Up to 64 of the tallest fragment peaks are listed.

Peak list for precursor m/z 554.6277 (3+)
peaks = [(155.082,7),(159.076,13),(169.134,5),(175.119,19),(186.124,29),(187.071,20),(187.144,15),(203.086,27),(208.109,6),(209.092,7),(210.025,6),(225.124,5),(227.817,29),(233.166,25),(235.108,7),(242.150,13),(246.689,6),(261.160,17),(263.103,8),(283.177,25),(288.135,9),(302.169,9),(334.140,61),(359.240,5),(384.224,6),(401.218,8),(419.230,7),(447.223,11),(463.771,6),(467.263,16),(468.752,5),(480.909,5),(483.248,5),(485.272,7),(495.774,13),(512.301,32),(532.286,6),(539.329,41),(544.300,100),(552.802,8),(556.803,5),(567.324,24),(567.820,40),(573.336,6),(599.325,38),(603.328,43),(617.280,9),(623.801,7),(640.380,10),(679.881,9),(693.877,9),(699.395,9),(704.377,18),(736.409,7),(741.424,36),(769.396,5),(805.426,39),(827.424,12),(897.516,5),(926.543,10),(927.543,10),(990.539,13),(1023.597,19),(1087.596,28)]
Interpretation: ADFLQPGKTTPM(ox)LAR, probability 99%
Chemical formula: C73H120N20O22S | Calculated monoisotopic mass: 1660.8607 Da | Explained intensity: 72% | Backbone bonds with an ion: 11 of 14 | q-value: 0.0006
Assigned peaks:
- int. PG, 155.082
- a2, 159.076
- y1, 175.119
- int. GK, 186.124
- b2, 187.071
- int. FL-CO, 233.166
- int. DF-CO, 235.108
- int. LQ, 242.150
- int. FL, 261.160
- int. DF, 263.103
- int. PGK, 283.177
- y5^2, 302.169
- b3, 334.140
- y3, 359.240
- int. PGKT, 384.224
- a4, 419.230
- b4, 447.223
- y9-CH4SO^2, 463.771
- y8^2, 467.263
- int. PGKTT, 485.272
- y9^2, 495.774
- y10-CH4SO^2, 512.301
- y5-CH4SO, 539.329
- y10^2, 544.300
- y11-H2O^2, 599.325
- y5, 603.328
- y6-CH4SO, 640.380
- y6, 704.377
- y7-CH4SO, 741.424
- y7, 805.426
- y9-CH4SO, 926.543
- y9-CH4SO isotope, 927.543
- y9, 990.539
- y10-CH4SO, 1023.597
- y10, 1087.596

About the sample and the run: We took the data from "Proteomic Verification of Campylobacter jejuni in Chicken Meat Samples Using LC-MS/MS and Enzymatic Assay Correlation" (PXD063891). Bacterial colonies isolated from retail chicken meat, screened with a chromogenic hippuricase assay for Campylobacter jejuni, were analysed by shotgun proteomics to verify species identity. Isolates with both positive and negative enzymatic results were included. Digestion enzyme: trypsin. Which instrument? Orbitrap Exploris 240.